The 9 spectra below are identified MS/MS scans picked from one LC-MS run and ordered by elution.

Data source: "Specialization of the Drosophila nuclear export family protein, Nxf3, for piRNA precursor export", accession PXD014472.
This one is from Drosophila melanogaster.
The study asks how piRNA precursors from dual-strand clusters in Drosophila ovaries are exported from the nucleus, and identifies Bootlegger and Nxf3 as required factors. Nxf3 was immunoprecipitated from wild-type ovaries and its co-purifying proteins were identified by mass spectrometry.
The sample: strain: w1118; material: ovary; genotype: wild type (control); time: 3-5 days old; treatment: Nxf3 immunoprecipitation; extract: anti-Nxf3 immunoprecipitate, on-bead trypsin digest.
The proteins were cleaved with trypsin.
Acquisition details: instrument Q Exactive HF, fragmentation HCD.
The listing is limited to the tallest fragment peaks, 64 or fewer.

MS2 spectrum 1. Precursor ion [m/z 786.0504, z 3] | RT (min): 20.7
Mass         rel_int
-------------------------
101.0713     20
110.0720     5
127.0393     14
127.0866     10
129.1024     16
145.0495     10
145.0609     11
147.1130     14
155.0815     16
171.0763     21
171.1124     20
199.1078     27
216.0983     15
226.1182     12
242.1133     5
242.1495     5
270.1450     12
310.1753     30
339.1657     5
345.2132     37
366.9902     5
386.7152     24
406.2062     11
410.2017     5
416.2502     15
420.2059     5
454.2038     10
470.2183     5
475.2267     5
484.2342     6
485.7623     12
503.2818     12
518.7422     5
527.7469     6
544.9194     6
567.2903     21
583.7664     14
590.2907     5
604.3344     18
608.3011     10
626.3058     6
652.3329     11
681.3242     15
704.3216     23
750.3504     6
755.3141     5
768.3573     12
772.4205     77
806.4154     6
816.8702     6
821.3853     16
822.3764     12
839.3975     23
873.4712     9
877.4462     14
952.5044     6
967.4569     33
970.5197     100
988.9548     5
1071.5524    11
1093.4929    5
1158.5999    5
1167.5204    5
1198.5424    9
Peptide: SQTHLNSAQSGSSTPTPATSAPTK
Confidence: 99%
Fragment matches:
ion	m/z
imm Q	101.07
imm H	110.07
y(1)-H2O	129.10
int(SG)	145.06
y(1)	147.11
int(TP-CO)	171.11
int(TP)	199.11
b(2)	216.10
int(TPA)	270.15
y(3)	345.21
y(8)^2+	386.72
y(4)	416.25
b(8)^2+	420.21
b(4)	454.20
b(9)-H2O^2+	475.23
b(9)^2+	484.23
y(10)^2+	485.76
y(5)	503.28
b(10)-H2O^2+	518.74
b(10)^2+	527.75
b(5)	567.29
y(6)	604.33
b(6)	681.32
b(7)-H2O	750.35
b(7)	768.36
y(8)	772.42
b(8)-H2O	821.39
b(8)-NH3	822.38
b(8)	839.40
y(9)	873.47
y(10)-H2O	952.50
b(9)	967.46
y(10)	970.52
y(11)	1071.55
b(11)-H2O	1093.49
y(12)	1158.60
b(12)	1198.54

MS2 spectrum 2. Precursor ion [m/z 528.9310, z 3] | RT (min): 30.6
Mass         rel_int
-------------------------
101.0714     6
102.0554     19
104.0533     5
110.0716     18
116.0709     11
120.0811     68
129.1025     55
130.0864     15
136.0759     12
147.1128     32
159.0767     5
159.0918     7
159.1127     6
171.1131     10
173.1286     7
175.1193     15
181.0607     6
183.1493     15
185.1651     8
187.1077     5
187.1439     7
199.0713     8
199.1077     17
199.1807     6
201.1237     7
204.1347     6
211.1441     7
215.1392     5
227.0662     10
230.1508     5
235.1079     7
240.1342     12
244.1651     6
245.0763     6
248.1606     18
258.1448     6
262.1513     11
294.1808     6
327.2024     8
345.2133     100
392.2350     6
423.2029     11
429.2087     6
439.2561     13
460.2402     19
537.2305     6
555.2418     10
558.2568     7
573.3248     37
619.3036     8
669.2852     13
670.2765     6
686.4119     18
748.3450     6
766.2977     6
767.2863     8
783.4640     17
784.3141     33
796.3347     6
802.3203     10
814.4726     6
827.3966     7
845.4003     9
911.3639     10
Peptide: EDEKANDPLLDPTK
Confidence: 99%
Fragment matches:
ion	m/z
a(1)	102.06
y(2)-NH3^2+	116.07
y(1)-H2O	129.10
y(1)-NH3	130.09
y(1)	147.11
int(PT-CO)	171.11
int(PL-CO)	183.15
int(PT)	199.11
int(PL)	211.14
b(2)-H2O	227.07
y(2)-H2O	230.15
int(EK-H2O)	240.13
b(2)	245.08
y(2)	248.16
int(EK)	258.14
y(3)-H2O	327.20
y(3)	345.21
y(7)^2+	392.24
int(KAND)	429.21
int(DPLL)	439.26
y(4)	460.24
b(5)-H2O	555.24
y(5)	573.32
b(6)-H2O	669.29
y(6)	686.41
y(7)	783.46
b(7)-H2O	784.31
b(7)	802.32

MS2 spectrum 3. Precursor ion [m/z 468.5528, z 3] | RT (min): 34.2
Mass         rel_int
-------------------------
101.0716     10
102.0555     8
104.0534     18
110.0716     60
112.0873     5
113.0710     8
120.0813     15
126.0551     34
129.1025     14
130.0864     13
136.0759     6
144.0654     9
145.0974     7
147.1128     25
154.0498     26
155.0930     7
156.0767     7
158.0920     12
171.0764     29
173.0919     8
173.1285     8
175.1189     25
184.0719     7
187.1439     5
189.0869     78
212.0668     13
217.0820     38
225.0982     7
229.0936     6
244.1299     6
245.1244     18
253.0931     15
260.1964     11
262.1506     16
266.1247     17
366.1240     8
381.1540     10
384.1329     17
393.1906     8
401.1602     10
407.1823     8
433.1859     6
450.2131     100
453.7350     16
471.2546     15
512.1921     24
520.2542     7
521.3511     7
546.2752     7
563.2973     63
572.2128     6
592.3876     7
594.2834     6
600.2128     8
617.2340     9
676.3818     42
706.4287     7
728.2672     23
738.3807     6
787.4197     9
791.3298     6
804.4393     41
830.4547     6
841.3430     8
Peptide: SEMDHQILGM(+15.99)AR
Confidence: 99%
Fragment matches:
ion	m/z
imm Q	101.07
imm E	102.06
imm M	104.05
imm H	110.07
imm R-NH3	112.09
y(1)-NH3	158.09
y(1)	175.12
a(2)	189.09
b(2)	217.08
int(DH-CO)	225.10
int(DH)	253.09
int(HQ)	266.12
int(DHQ)	381.15
int(MDH)	384.13
y(3)	393.19
y(4)-NH3	433.19
y(4)	450.21
y(8)^2+	471.25
int(MDHQ)	512.19
y(9)-NH3^2+	520.25
y(5)-NH3	546.28
y(5)	563.30
a(5)	572.21
y(10)^2+	594.28
b(5)	600.21
y(6)	676.38
b(6)	728.27
y(7)-NH3	787.42
y(7)	804.44
b(7)	841.34

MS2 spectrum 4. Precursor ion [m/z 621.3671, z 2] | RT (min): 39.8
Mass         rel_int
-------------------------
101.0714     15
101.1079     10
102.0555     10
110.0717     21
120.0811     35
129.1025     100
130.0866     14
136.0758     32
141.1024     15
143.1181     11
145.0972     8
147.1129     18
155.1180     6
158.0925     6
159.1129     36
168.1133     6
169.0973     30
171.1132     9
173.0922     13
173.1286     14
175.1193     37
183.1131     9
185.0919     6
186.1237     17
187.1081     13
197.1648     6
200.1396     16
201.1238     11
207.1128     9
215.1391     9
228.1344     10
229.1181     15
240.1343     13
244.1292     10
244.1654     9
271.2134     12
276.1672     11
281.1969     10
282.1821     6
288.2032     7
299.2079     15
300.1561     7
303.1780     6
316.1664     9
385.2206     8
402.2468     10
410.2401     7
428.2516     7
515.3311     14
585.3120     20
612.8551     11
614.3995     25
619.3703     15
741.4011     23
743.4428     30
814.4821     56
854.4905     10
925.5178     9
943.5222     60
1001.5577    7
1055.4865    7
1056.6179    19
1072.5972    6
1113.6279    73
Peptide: KGIEAEVINLR
Confidence: 99%
Fragment matches:
ion	m/z
a(1)	101.11
imm E	102.06
int(GI-CO)	143.12
y(1)-NH3	158.09
b(2)-H2O	168.11
b(2)-NH3	169.10
int(GI)	171.11
y(1)	175.12
b(2)	186.12
int(IN-CO)	200.14
int(EV-CO)	201.12
int(IN)	228.13
int(EV)	229.12
a(3)	271.21
b(3)-H2O	281.20
b(3)-NH3	282.18
y(2)	288.20
b(3)	299.21
int(GIE)	300.16
y(3)-NH3	385.22
y(3)	402.25
b(4)-H2O	410.24
b(4)	428.25
y(4)	515.33
prec-NH3^2+	612.86
y(5)	614.40
y(6)	743.44
y(7)	814.48
y(8)-H2O	925.52
y(8)	943.52
y(10)	1113.63

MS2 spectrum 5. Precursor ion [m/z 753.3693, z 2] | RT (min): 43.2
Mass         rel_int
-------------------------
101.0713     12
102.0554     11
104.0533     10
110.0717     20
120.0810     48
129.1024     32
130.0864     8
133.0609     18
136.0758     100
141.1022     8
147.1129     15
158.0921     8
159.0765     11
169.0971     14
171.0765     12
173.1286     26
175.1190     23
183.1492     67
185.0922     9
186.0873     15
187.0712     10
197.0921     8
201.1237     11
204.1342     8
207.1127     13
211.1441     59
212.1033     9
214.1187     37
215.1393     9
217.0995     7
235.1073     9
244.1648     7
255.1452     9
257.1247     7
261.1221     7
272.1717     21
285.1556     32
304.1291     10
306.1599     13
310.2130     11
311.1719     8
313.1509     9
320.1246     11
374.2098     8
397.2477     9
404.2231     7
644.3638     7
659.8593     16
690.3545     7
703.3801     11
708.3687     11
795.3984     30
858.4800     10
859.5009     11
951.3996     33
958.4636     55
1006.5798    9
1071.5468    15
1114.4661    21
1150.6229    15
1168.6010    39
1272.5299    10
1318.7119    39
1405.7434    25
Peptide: SSYPIYSSYSVPR
Confidence: 99%
Fragment matches:
ion	m/z
imm Y	136.08
y(1)-NH3	158.09
y(1)	175.12
y(2)-NH3	255.15
y(2)	272.17
b(3)-H2O	320.12
int(YPI)	374.21
y(6)-H2O	690.35
y(6)	708.37
y(7)	795.40
y(8)	958.46
y(9)	1071.55
y(10)	1168.60

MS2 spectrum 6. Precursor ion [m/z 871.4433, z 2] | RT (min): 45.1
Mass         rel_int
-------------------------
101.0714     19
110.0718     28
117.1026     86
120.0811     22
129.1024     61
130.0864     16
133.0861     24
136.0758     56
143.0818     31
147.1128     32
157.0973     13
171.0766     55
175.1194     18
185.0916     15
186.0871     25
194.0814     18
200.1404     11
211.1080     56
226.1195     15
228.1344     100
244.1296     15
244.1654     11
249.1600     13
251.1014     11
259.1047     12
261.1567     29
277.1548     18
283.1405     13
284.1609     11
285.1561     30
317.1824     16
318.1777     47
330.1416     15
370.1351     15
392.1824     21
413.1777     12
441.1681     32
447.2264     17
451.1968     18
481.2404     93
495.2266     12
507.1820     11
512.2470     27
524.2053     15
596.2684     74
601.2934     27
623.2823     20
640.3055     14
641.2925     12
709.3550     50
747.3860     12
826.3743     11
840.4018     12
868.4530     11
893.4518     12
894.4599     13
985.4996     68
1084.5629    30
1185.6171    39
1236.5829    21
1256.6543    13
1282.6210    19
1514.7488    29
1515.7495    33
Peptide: VQGSNATVLYIDYGNK
Confidence: 99%
Fragment matches:
ion	m/z
imm Q	101.07
y(1)-H2O	129.10
y(1)-NH3	130.09
imm Y	136.08
y(1)	147.11
int(QG)	186.09
a(2)	200.14
b(2)-NH3	211.11
b(2)	228.13
y(2)-NH3	244.13
int(LY-CO)	249.16
int(GSN)	259.10
y(2)	261.16
int(LY)	277.15
b(3)	285.16
y(3)	318.18
int(GSNA)	330.14
int(YID)	392.18
y(4)	481.24
y(5)	596.27
b(7)-H2O	640.31
b(7)-NH3	641.29
y(6)	709.36
y(8)	985.50
y(9)	1084.56
y(10)	1185.62
y(11)	1256.65
y(14)	1514.75
y(14) 13C	1515.75

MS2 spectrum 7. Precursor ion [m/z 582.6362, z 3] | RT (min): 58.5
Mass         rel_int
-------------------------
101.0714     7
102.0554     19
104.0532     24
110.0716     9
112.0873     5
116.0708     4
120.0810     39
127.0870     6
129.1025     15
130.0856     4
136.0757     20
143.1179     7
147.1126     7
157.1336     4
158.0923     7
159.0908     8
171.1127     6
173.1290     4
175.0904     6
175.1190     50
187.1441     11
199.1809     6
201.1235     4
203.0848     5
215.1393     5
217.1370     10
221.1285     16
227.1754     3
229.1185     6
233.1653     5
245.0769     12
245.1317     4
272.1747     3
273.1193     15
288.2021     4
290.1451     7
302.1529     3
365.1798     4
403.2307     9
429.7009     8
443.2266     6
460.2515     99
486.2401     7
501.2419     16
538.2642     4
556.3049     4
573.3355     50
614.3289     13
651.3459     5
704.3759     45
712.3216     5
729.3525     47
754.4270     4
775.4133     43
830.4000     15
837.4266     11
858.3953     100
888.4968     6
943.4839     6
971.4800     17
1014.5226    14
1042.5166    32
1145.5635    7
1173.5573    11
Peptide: RQSELDELAMLGIDR
Confidence: 99%
Fragment matches:
ion	m/z
imm Q	101.07
imm E	102.06
imm M	104.05
imm R-NH3	112.09
int(LG-CO)	143.12
y(1)-NH3	158.09
int(LG)	171.11
int(AM-CO)	175.09
y(1)	175.12
int(LD-CO)	201.12
int(AM)	203.08
int(ML-CO)	217.14
int(LD)	229.12
int(DE)	245.08
int(ML)	245.13
y(2)-NH3	273.12
y(2)	290.15
int(MLG)	302.15
b(6)^2+	365.18
y(3)	403.23
b(7)^2+	429.70
y(4)-NH3	443.23
y(4)	460.25
b(8)^2+	486.24
b(4)	501.24
y(5)-NH3	556.30
y(5)	573.34
b(5)	614.33
y(6)	704.38
b(6)-NH3	712.32
b(6)	729.35
y(7)	775.41
a(7)	830.40
b(7)	858.40
y(8)	888.50
a(8)	943.48
b(8)	971.48
a(9)	1014.52
b(9)	1042.52
a(10)	1145.56
b(10)	1173.56

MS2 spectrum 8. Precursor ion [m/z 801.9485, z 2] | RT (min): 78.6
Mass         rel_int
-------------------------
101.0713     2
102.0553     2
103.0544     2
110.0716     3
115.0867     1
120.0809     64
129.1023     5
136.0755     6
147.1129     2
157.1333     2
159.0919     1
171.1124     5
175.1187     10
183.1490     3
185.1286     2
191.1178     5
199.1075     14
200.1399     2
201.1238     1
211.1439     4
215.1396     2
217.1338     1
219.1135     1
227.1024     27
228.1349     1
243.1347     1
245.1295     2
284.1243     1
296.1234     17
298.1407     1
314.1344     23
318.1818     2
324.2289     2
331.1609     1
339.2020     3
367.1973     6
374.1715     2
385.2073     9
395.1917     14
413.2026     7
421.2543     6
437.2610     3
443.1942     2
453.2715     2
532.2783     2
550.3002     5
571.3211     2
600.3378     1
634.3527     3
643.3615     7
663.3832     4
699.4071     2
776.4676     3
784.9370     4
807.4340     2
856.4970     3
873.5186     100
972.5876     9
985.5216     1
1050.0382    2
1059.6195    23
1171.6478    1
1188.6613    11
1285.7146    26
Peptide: LGFPESVPLLEFVR
Confidence: 99%
Fragment matches:
ion	m/z
imm E	102.06
imm F	120.08
b(2)	171.11
y(1)	175.12
int(PL-CO)	183.15
int(PE-CO)	199.11
int(PL)	211.14
int(LE-CO)	215.14
int(FP-CO)	217.13
int(PE)	227.10
int(LE)	243.13
int(FP)	245.13
int(PES-H2O)	296.12
int(PES)	314.13
b(3)	318.18
int(PLL)	324.23
int(FPE)	374.17
int(PESV)	413.20
y(3)	421.25
y(7)^2+	437.26
int(PLLE)	453.27
y(4)	550.30
int(PLLEF)	600.34
y(11)-H2O^2+	634.35
y(11)^2+	643.36
y(5)	663.38
int(PLLEFV)	699.41
y(6)	776.47
y(7)-NH3	856.50
y(7)	873.52
y(8)	972.59
y(9)	1059.62
y(10)	1188.66
y(11)	1285.71

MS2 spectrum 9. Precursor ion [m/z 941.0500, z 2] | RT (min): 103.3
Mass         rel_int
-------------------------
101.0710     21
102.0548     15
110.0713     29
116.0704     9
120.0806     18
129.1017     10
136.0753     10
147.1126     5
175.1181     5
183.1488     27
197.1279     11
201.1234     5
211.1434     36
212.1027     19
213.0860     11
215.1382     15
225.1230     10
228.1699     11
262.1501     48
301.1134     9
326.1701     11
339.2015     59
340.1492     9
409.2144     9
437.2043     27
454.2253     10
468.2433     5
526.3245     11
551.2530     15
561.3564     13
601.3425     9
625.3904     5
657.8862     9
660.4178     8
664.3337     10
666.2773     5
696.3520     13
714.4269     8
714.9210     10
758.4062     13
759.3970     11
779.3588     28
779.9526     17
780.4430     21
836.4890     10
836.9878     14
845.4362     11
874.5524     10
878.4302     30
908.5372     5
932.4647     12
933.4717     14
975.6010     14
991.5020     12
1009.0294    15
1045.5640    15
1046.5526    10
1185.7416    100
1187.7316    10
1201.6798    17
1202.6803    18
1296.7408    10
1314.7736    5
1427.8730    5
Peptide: ELDPLQPLTTLVTSLLK
Confidence: 90%
Fragment matches:
ion	m/z
imm Q	101.07
a(1)	102.05
y(1)-H2O	129.10
y(1)	147.11
a(2)	215.14
b(2)-H2O	225.12
int(LDP)	326.17
int(PLQ)	339.20
b(3)-H2O	340.15
b(4)-H2O	437.20
int(DPLQ)	454.23
y(5)	561.36
int(PLTTLV)	625.39
y(6)	660.42
b(6)	696.35
y(8)	874.55
y(9)	975.60
y(11)	1185.74